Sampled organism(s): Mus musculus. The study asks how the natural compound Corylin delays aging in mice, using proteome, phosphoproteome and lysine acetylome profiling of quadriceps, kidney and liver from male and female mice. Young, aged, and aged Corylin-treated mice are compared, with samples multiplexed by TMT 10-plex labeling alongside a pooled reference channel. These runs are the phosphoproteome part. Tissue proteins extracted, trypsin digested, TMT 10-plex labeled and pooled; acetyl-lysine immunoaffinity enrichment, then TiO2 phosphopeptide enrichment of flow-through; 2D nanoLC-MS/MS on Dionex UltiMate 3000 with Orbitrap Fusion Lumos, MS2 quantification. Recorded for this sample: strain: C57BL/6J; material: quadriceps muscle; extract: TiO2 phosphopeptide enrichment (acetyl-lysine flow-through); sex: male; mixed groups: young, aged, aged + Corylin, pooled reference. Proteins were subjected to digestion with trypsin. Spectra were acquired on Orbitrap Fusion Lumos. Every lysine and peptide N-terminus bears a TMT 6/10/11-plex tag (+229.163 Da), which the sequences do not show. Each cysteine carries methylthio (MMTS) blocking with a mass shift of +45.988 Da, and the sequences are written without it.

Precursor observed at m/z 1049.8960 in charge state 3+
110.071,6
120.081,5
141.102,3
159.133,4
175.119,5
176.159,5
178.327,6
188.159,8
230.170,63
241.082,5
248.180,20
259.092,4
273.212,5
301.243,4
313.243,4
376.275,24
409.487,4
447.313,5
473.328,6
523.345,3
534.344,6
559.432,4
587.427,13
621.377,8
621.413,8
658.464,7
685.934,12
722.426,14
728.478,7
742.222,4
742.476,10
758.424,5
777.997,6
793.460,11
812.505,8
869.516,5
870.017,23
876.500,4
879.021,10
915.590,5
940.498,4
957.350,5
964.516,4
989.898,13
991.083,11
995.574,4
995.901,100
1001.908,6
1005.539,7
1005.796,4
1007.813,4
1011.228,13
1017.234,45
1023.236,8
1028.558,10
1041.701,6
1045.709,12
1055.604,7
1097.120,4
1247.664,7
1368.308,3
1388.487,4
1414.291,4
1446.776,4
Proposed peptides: {"KAPKEELAS[+79.9663]DLEEM[+15.9949]ATSSAK": 0.99}
Mods: phosphorylation on S9 and oxidation on M14; Elemental formula: C121[13C]16H232N27[15N]4O47PS; Precursor mass error: +2.2 ppm; Share of listed intensity explained: 49%; Taxon: Mus musculus; Neutral mass: 3146.666 Da; Stretches of unproven order: P3-E5, S9-E13
Ions assigned: 230.170 whole tag, 376.275 y1+, 447.313 y2+, 534.344 y3+, 559.432 a1+, 587.427 b1+, 621.377 y4+, 621.413 b5++, 658.464 b2+, 685.934 b6++, 722.426 y5+, 742.476 b7++, 777.997 b8++, 793.460 y6+, 812.505 b9-H3PO4++, 870.017 b10-H3PO4++, 876.500 y7-CH4SO+, 940.498 y7+, 991.083 b12-H3PO4++, 1005.539 y8-CH4SO+, 1017.234 precursor-H3PO4+++, 1028.558 precursor-CH4SO+++, 1055.604 b13-H3PO4++, 1247.664 y10-CH4SO+